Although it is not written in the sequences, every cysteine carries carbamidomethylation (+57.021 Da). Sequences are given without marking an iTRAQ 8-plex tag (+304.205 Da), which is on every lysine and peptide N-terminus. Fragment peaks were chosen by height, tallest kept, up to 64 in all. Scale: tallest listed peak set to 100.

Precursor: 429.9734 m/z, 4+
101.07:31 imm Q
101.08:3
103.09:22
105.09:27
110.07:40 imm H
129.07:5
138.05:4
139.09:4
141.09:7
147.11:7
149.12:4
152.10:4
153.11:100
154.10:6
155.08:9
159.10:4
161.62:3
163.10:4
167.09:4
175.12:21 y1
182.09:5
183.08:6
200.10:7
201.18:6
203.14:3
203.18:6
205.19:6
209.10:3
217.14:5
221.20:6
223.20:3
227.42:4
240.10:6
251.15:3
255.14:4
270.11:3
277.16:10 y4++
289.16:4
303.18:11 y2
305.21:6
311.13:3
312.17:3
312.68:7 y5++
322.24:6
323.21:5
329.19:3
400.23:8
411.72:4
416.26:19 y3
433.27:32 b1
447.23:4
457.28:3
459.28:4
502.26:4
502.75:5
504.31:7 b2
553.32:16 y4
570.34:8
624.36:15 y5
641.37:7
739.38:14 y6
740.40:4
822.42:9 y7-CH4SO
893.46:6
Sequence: QAQQAM(+15.99)DAHLQR (confident, 99%)
Modifications: oxidation on M6
Chemical formula: C63[13C]7H117N24[15N]O23S
Error: -2.0 ppm
Intensity explained: 38%
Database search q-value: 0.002
Precursor neutral mass: 1715.864 Da
Order not fixed by the main ion series: Q3-M6

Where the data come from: The sample was obtained from Capra hircus. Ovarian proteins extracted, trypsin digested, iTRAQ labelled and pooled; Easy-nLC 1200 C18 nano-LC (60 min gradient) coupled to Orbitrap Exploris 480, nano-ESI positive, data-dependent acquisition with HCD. The peptides come from proteins digested with trypsin.